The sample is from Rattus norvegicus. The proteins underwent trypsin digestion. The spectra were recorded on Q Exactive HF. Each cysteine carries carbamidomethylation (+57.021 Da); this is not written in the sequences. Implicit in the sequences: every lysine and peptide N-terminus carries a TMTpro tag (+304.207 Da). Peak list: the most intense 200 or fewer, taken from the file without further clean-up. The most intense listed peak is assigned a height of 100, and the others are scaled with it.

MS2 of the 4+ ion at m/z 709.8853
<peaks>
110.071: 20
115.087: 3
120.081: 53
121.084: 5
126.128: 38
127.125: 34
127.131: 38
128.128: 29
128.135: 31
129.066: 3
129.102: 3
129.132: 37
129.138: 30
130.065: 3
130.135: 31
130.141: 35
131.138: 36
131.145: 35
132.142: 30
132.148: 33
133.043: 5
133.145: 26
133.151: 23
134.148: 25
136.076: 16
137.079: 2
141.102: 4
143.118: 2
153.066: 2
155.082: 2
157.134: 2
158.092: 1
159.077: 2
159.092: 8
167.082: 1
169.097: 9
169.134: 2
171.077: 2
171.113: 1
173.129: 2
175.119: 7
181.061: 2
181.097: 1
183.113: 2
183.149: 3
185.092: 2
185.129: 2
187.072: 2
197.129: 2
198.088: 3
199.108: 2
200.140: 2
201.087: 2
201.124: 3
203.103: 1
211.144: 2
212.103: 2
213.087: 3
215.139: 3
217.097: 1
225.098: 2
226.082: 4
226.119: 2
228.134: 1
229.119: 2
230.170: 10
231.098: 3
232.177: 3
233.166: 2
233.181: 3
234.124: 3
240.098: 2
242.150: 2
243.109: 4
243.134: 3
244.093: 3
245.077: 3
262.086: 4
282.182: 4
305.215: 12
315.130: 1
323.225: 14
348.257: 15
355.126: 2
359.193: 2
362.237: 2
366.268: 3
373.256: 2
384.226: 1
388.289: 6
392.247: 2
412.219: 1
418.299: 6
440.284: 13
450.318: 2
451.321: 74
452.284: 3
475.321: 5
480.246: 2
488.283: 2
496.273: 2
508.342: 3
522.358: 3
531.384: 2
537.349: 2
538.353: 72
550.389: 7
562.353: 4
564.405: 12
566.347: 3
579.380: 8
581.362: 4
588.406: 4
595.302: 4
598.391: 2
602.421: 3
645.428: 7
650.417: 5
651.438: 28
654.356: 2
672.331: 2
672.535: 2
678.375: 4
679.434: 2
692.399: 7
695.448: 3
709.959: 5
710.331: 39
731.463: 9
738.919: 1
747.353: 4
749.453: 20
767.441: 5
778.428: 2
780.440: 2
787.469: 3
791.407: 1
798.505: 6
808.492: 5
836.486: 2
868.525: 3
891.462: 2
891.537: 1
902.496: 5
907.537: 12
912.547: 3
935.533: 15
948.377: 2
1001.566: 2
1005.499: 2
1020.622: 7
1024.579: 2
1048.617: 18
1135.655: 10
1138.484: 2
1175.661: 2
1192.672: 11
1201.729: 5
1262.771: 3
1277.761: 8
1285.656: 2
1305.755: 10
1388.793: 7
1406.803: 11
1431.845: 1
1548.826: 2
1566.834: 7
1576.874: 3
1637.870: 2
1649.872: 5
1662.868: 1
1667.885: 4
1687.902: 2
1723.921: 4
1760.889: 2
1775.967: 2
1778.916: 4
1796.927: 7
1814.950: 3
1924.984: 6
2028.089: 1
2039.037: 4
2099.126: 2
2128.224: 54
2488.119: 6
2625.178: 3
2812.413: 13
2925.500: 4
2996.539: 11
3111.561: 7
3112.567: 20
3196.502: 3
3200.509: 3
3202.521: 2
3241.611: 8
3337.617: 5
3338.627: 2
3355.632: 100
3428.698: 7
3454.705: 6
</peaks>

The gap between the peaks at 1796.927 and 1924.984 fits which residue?
The interval measures 128.057 and matches glutamine (Q), residue mass 128.059.

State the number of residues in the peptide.
Number of residues: 19.

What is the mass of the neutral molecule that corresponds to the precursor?
2835.512 Da, which is the difference m/z − 1.00728 multiplied by 4.

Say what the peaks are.
451.321 (y(1)); 538.353 (y(2)); 651.438 (y(3)); 798.505 (y(4)); 912.547 (y(5)); 749.453 (b(4)); 935.533 (b(5)); 1048.617 (b(6)); 1135.655 (b(7)); 1192.672 (b(8)); 1305.755 (b(9)); 1406.803 (b(10)); 1566.834 (b(11)); 1667.885 (b(12)); 1796.927 (b(13)); 1924.984 (b(14)); 2039.037 (b(15)); 1388.793 (b(10)-H2O); 1548.826 (b(11)-H2O); 1649.872 (b(12)-H2O); 1778.916 (b(13)-H2O); 907.537 (a(5)); 1020.622 (a(6)); 1277.761 (a(9)); 143.118 (GL-CO internal); 157.134 (AL-CO internal); 171.113 (GL internal); 173.129 (LS-CO internal); 183.113 (LS-H2O internal); 185.129 (AL internal); 197.129 (LT-H2O internal); 201.124 (LS internal); 203.103 (TE-CO internal); 213.087 (TE-H2O internal); 215.139 (LT internal); 231.098 (TE internal); 243.109 (QN internal); 262.086 (TC internal); 359.193 (SGLT internal); 120.081 (imm(F)); 133.043 (imm(C(cam))); 136.076 (imm(Y)); 159.092 (imm(W)); 305.215 (cleaved tag); 126.128 (reporter ion); 127.125 (reporter ion); 127.131 (reporter ion); 128.128 (reporter ion); 128.135 (reporter ion); 129.132 (reporter ion); 129.138 (reporter ion); 130.135 (reporter ion); 130.141 (reporter ion); 131.138 (reporter ion); 131.145 (reporter ion); 132.142 (reporter ion); 132.148 (reporter ion); 133.145 (reporter ion); 133.151 (reporter ion); 134.148 (reporter ion); 121.084 (imm(F) isotope); 137.079 (imm(Y) isotope)

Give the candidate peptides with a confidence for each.
PALYWLSGLTCTEQNFISK
Confidence in the match: very high
Alternatives: nothing close

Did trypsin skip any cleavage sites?
Missed sites: 0.

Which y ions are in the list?
y1, y2, y3, y4 and y5.

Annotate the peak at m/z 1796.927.
The peak at m/z 1796.927 is b(13): the first 13 residues (PALYWLSGLTCTE), charge 1+.